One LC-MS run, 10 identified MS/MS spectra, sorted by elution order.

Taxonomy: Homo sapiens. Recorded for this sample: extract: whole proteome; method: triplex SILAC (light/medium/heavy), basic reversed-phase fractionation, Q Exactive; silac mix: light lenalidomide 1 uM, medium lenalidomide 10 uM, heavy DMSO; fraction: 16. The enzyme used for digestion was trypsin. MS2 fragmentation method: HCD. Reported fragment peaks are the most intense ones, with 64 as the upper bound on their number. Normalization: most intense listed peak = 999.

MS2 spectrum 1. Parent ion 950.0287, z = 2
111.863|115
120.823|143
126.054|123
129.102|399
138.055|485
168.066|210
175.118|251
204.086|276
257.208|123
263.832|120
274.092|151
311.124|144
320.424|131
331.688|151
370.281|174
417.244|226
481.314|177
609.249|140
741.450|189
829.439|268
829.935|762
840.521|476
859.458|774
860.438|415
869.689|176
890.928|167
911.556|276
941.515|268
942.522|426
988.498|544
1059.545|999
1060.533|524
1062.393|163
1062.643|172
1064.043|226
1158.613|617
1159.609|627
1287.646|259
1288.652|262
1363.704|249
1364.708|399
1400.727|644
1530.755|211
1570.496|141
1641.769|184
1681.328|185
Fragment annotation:
ion	m/z
y1	175.118
b3	370.281
y3	417.244
b4-18	481.314
b6	741.450
y15^2	829.439
b7	840.521
y8	859.458
b8	911.556
parent-17^2	941.515
y9	988.498
y10	1059.545
y11	1158.613
y11 iso1	1159.609
y12	1287.646
y12 iso1	1288.652
y13	1400.727
Best hit: KLKELEVAEGGKAELER
Estimated probability: 99%
Runners-up: none found
Protein: Hsp90 co-chaperone Cdc37 (CDC37, Q16543)

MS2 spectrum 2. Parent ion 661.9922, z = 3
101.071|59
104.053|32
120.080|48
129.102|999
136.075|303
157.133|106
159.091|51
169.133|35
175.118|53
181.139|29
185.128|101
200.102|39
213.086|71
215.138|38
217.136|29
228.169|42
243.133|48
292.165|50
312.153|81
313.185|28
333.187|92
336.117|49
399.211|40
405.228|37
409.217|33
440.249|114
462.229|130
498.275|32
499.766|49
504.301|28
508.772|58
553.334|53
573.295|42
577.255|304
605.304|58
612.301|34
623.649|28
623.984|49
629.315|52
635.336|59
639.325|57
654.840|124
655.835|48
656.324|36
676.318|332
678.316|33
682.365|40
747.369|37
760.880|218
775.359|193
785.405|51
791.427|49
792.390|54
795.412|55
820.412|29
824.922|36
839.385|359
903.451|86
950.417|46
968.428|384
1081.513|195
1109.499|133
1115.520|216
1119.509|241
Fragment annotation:
ion	m/z
imm. Y	136.075
y1	175.118
PD internal	213.086
IE-28 internal	215.138
VK internal	228.169
IE internal	243.133
YK internal	292.165
PDV internal	312.153
y3	333.187
b3	336.117
KPDV internal	440.249
y4	462.229
b9-18^2	499.766
b9^2	508.772
PDVKI internal	553.334
b10^2	573.295
y5	577.255
y10^2	605.304
y16^3	623.649
y16^3 iso1	623.984
y6	676.318
y13^2	760.880
b7	775.359
y14^2	824.922
y7	839.385
b8	903.451
y8-18	950.417
y8	968.428
y9	1081.513
Best hit: DGYKPDVKIEYVDETGR
Estimated probability: 99%
Runners-up: none found
Protein: U4/U6.U5 tri-snRNP-associated protein 1 (SART1, O43290)

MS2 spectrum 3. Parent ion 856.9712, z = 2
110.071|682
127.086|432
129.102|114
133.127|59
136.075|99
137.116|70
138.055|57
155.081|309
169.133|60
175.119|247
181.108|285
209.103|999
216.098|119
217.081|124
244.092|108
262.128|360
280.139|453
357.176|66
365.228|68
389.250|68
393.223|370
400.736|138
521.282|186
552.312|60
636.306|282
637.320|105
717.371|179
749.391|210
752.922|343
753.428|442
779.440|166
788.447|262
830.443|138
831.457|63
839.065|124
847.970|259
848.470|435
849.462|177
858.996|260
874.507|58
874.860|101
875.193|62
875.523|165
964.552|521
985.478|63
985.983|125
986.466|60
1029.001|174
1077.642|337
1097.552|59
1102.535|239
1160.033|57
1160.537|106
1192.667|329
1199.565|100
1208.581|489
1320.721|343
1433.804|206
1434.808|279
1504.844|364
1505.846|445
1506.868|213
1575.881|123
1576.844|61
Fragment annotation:
ion	m/z
imm. H	110.071
imm. Y	136.075
y1	175.119
a2	181.108
b2	209.103
QD-28 internal	216.098
QD internal	244.092
b3-18	262.128
b3	280.139
LQD internal	357.176
a4	365.228
y3	389.250
b4	393.223
b5	521.282
y4	552.312
b6	636.306
b7	749.391
y13^2	752.922
y13^2 iso1	753.428
y6	779.440
y14^2	788.447
parent-18^2	847.970
parent-17^2	848.470
y8	964.552
y9	1077.642
y10	1192.667
y11	1320.721
y12	1433.804
y12 iso1	1434.808
y13	1504.844
y13 iso1	1505.846
y14	1575.881
Best hit: HAALQDIGKNIYTIR
Estimated probability: 99%
Runners-up: none found
Protein: RNA-binding protein NOB1 (NOB1, Q9ULX3)

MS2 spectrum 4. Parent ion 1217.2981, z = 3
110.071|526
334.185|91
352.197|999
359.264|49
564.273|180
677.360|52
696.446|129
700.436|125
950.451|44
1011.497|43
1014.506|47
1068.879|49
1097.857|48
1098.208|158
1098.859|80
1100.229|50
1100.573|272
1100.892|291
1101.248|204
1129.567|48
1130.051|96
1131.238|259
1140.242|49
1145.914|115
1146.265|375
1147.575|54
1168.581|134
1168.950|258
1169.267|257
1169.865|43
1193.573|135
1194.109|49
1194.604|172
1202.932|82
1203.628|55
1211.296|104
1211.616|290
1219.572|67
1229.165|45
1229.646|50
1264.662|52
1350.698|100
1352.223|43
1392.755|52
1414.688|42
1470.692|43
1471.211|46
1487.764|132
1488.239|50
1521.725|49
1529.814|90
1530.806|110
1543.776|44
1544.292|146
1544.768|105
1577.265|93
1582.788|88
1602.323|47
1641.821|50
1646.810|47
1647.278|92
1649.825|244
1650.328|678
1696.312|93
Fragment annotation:
ion	m/z
imm. H	110.071
b3-18	334.185
b3	352.197
y3	359.264
b5	564.273
b6	677.360
b9	950.451
b17^2	1011.497
y28^3	1100.229
y18^2	1100.573
b19^2	1129.567
y29^3	1145.914
b11	1193.573
parent-18^3	1211.296
parent-17^3	1211.616
y20^2	1229.165
y11	1264.662
y22^2	1350.698
y12	1392.755
y13	1529.814
y13 iso1	1530.806
y26^2	1543.776
y28^2	1649.825
y28^2 iso1	1650.328
Best hit: TLHPDLGTDKDKEQWKEVHKQVVESAYEVIK
Estimated probability: 90%
Runners-up: none found
Protein: L-lactate dehydrogenase A chain (LDHA, P00338)

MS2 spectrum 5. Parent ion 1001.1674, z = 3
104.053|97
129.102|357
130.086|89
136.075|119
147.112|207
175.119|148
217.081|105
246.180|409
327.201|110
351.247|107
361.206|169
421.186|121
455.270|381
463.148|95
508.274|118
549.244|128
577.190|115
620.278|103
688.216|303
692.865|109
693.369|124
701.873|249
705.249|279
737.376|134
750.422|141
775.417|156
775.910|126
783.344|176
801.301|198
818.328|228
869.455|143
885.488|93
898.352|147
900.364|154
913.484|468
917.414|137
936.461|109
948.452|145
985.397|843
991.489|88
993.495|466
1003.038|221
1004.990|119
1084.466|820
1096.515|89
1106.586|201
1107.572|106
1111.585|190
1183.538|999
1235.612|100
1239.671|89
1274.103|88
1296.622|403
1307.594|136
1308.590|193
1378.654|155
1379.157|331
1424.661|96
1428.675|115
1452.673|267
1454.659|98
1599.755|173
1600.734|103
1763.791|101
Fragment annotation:
ion	m/z
y1-18	129.102
y1-17	130.086
imm. Y	136.075
y1	147.112
y2	246.180
PTK internal	327.201
y3	361.206
b4	455.270
y4	508.274
b12-18^2	692.865
b12-17^2	693.369
b12^2	701.873
y6	737.376
b7	750.422
a8	885.488
b8	913.484
b16^2	948.452
y9	993.495
b17^2	1004.990
y10	1106.586
b10	1111.585
y11	1235.612
b11	1239.671
y22^2	1274.103
b24^2	1378.654
b24^2 iso1	1379.157
y13	1452.673
y14	1599.755
Best hit: ALNRPPTYPTKYFGC(cam)ELGAQTQFDVK
Estimated probability: 99%
Runners-up: none found
Protein: Eukaryotic translation initiation factor 5 (EIF5, P55010)

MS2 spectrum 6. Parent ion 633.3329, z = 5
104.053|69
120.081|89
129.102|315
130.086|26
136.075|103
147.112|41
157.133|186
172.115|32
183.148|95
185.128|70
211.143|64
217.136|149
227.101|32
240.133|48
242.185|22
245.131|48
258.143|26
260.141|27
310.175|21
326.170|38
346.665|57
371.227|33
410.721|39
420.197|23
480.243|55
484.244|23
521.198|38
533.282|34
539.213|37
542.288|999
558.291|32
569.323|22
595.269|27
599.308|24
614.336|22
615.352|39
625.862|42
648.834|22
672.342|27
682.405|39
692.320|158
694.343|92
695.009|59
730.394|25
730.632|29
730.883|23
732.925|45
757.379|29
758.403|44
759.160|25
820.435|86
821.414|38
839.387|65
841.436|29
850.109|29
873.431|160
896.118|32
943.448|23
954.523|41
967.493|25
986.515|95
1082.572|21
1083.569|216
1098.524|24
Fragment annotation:
ion	m/z
imm. M	104.053
imm. F	120.081
y1-18	129.102
y1-17	130.086
y1	147.112
a2	217.136
b2	245.131
y2-18	258.143
y6^2	346.665
LEK internal	371.227
y7^2	420.197
y4	480.243
y8^2	484.244
y5	595.269
y10^2	599.308
b5	615.352
y11^2	648.834
y6	692.320
y18^3	694.343
y7	839.387
b7	841.436
y22^3	850.109
b8	954.523
y8	967.493
y9	1098.524
Best hit: MLEKLPELKPVDKESEVVMKFPDGFEK
Estimated probability: 99%
Runners-up: none found
Protein: ATP-binding cassette sub-family F member 3 (ABCF3, Q9NUQ8)

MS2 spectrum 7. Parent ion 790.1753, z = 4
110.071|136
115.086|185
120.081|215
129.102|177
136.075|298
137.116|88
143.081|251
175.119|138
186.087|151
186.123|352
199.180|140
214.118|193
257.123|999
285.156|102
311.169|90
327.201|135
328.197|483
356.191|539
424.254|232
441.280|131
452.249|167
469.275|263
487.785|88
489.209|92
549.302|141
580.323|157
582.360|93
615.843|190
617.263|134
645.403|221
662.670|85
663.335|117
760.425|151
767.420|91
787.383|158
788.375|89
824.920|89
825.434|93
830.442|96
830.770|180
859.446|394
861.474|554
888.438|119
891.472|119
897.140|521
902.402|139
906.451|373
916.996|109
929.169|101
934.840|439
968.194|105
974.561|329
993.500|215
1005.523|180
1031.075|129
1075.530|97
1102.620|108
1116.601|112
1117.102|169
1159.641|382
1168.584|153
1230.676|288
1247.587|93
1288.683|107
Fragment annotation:
ion	m/z
a2	115.086
imm. F	120.081
b2	143.081
y1	175.119
AN internal	186.087
NV-28 internal	186.123
NV internal	214.118
b3	257.123
ANV internal	285.156
NVL internal	327.201
a4	328.197
b4	356.191
a5	441.280
b5-17	452.249
b5	469.275
y8^2	487.785
y10^2	580.323
b6	582.360
y11^2	615.843
y5	645.403
y6	760.425
y14^2	767.420
y23^3	830.442
y23^3 iso1	830.770
y24^3	859.446
y7	861.474
y25^3	897.140
y17^2	916.996
y26^3	934.840
y8	974.561
y9	1102.620
y21^2	1116.601
y21^2 iso1	1117.102
y10	1159.641
y11	1230.676
Best hit: AANVLLSEQGDVKLADFGVAGQLTDTQIKR
Estimated probability: 99%
Runners-up: none found

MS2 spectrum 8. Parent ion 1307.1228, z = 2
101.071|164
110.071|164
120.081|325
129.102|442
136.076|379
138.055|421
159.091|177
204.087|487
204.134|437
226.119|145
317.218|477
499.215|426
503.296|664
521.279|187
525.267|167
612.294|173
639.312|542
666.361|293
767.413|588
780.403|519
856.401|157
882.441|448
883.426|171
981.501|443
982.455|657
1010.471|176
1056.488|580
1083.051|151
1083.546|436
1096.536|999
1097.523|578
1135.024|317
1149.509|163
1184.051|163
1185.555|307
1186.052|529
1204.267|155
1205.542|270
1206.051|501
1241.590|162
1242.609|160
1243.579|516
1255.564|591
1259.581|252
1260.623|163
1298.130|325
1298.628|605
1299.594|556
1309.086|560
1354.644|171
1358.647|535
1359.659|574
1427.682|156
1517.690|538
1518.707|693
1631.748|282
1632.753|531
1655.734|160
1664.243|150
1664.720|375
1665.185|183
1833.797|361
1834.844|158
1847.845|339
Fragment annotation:
ion	m/z
imm. F	120.081
y1-18	129.102
imm. Y	136.076
imm. W	159.091
y2	204.134
b2-18	226.119
y3	317.218
y4	503.296
b5	639.312
y5	666.361
b6	767.413
y6	780.403
b7	882.441
b8	981.501
y8	982.455
b9	1096.536
y18^2	1135.024
y19^2	1185.555
y19^2 iso1	1186.052
b19^2	1205.542
b19^2 iso1	1206.051
b10-18	1241.590
y10	1255.564
b10	1259.581
parent-18^2	1298.130
parent-17^2	1298.628
y11	1354.644
b11	1358.647
b11 iso1	1359.659
y12	1517.690
b12	1518.707
b13	1631.748
y13	1632.753
Best hit: KDTFFKDVDYVC(cam)ISDNYWLGK
Estimated probability: 99%
Runners-up: none found
Protein: Cytosolic non-specific dipeptidase (CNDP2, Q96KP4)

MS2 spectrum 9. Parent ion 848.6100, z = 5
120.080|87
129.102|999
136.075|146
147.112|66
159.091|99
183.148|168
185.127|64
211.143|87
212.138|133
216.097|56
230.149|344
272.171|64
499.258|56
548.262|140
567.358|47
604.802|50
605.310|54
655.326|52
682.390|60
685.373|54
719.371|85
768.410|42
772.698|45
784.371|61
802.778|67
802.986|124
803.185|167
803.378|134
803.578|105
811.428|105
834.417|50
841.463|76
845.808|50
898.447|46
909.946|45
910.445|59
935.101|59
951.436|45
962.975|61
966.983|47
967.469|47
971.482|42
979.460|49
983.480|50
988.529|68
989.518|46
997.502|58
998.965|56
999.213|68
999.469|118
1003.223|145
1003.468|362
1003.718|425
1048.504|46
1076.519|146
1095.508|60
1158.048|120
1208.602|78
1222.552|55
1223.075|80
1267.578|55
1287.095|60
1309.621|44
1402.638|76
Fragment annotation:
ion	m/z
imm. F	120.080
y1-18	129.102
imm. Y	136.075
y1	147.112
imm. W	159.091
b2-18	212.138
b2	230.149
y8^2	499.258
y9-17^2	548.262
y5	567.358
b10^2	605.310
y6	682.390
b12^2	719.371
PIWTRN internal	768.410
y33^5	802.778
y33^5 iso1	802.986
y33^5 iso2	803.185
y7	811.428
b15^2	898.447
y15^2	909.946
y15^2 iso1	910.445
b16^2	962.975
b24^3	971.482
y16^2	983.480
y8	997.502
y18^2	1076.519
y9-17	1095.508
y19^2	1158.048
y20^2	1222.552
y21^2	1287.095
y11-18	1309.621
Best hit: TKPIWTRNPDDITQEEYGEFYKSLTNDWEDHLAVK
Estimated probability: 90%
Runners-up: none found
Protein: Heat shock protein HSP 90-beta (HSP90AB1, P08238)

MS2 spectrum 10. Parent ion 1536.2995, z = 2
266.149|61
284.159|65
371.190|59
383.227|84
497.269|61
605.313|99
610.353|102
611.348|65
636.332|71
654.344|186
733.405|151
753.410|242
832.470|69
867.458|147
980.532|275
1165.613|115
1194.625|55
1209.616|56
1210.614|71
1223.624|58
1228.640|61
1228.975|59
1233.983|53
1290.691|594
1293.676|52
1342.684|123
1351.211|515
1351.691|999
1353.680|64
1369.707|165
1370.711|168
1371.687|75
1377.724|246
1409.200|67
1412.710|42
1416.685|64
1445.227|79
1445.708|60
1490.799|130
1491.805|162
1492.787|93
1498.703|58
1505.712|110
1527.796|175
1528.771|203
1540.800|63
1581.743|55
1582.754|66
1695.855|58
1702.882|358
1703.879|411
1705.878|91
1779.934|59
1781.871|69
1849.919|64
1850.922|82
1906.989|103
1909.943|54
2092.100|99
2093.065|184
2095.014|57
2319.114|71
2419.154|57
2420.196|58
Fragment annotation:
ion	m/z
PSV-18 internal	266.149
PSV internal	284.159
b4	371.190
PSVV internal	383.227
PSVVN internal	497.269
y5	605.313
PSVVNL internal	610.353
b7-18	636.332
b7	654.344
y6	733.405
b8	753.410
y7	832.470
b9	867.458
b10	980.532
b12	1165.613
y22^2	1209.616
y11	1290.691
y24-18^2	1293.676
y25-17^2	1342.684
y25^2	1351.211
b14-18	1351.691
b14	1369.707
b14 iso1	1370.711
y12	1377.724
y13	1490.799
y13 iso1	1491.805
parent-17^2	1527.796
y15	1702.882
y15 iso1	1703.879
y17	1906.989
Best hit: LAADPSVVNLGQGFPDISPPTYVKEELSK
Estimated probability: 90%
Runners-up: none found
Protein: Kynurenine--oxoglutarate transaminase 3 (KYAT3, Q6YP21)